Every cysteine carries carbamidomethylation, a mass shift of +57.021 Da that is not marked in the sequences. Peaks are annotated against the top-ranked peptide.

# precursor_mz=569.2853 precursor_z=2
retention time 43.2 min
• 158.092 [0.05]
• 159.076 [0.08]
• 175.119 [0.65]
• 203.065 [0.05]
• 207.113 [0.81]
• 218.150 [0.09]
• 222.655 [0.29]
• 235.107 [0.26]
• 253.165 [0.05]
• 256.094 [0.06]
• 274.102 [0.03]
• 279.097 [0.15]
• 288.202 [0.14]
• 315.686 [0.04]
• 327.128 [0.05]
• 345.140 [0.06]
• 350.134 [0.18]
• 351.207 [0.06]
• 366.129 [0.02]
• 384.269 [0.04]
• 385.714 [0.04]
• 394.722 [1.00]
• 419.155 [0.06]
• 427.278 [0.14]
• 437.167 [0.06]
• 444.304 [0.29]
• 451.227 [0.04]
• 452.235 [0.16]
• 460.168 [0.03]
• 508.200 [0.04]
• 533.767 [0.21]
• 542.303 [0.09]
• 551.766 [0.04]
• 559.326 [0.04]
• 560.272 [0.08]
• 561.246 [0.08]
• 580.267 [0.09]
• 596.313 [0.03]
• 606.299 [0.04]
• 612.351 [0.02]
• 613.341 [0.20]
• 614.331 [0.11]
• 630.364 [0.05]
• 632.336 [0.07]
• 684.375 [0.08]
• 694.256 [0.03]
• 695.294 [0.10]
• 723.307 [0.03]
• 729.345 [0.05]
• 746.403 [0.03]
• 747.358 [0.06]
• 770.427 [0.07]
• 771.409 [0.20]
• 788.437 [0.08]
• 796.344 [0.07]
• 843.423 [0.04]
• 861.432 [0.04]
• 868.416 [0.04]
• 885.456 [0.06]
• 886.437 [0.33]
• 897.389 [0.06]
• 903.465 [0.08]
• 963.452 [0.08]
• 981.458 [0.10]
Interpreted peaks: 175.119 y1, 444.304 y3, 559.326 y4, 630.364 y5, 315.686 y5^2, 351.207 y6^2, 788.437 y7, 394.722 y7^2, 903.465 y8, 452.235 y8^2, 533.767 y9^2, 235.107 b2, 350.134 b3, 437.167 b4, 508.200 b5, 963.452 b9, 158.092 y1-NH3, 427.278 y3-NH3, 542.303 y4-NH3, 612.351 y5-H2O, 613.341 y5-NH3, 684.375 y6-NH3, 770.427 y7-H2O, 771.409 y7-NH3, 385.714 y7-H2O^2, 885.456 y8-H2O, 886.437 y8-NH3, 419.155 b4-H2O, 207.113 a2, 159.076 internal SA, 203.065 internal DS, 256.094 internal DSA-H2O, 274.102 internal DSA, 279.097 internal YD, 345.140 internal DSAA, 366.129 internal YDS
Peptide call: AYDSAADLRR
Chance of being right: 0.99
Other candidates: none
Theoretical neutral mass: 1136.5574 Da; Explained intensity: 76%; Cleavages seen: 8 of 9; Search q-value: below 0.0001; Source protein: NADP-dependent oxidoreductase, L4bD family (SPO3013, Q5LP39); Protein positions: 201-210

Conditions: The study covers Alteromonas macleodii and Ruegeria pomeroyi DSS-3. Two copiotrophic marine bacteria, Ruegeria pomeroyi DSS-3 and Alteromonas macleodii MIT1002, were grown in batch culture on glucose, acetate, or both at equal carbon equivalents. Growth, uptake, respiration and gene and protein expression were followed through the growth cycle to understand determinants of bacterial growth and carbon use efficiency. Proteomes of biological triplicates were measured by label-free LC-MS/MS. The sample: strain: DSS-3; material: cells; medium: acetate. The proteins were cleaved with trypsin. MS instrument: Orbitrap Fusion.